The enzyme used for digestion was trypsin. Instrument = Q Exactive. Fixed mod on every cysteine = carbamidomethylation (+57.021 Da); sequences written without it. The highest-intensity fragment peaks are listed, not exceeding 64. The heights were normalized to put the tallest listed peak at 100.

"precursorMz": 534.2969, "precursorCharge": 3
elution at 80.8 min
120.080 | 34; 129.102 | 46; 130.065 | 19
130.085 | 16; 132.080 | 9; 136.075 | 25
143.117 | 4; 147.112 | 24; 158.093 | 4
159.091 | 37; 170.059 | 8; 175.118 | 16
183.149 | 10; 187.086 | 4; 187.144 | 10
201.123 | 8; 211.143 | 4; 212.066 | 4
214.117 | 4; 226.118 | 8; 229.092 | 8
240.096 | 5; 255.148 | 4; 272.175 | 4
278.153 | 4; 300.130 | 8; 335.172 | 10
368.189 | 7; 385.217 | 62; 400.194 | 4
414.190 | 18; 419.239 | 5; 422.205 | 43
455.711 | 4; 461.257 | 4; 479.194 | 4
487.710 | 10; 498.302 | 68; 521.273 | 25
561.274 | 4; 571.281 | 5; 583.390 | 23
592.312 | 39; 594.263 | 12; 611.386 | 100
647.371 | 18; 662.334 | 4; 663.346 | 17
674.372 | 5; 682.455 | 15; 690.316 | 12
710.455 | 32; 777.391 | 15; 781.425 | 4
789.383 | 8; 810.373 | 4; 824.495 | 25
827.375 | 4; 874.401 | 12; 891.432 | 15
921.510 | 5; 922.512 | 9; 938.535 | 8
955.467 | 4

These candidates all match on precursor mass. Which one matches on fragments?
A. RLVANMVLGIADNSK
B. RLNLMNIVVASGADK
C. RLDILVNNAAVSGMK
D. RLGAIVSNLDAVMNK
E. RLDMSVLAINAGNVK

C, RLDILVNNAAVSGMK.

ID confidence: confident
Annotation:
mz,ion
611.386,b5
498.302,b4
385.217,b3
129.102,y1-H2O
422.205,y4
592.312,y6
710.455,b6
521.273,y5
824.495,b7
147.112,y1
583.390,a5
663.346,y7
130.085,y1-NH3
891.432,y9
682.455,a6
777.391,y8
874.401,y9-NH3
335.172,y3
229.092,int. NN
938.535,b8
300.130,int. NNA
368.189,b3-NH3
921.510,b8-NH3
278.153,y2
461.257,b8-NH3++
214.117,int. VN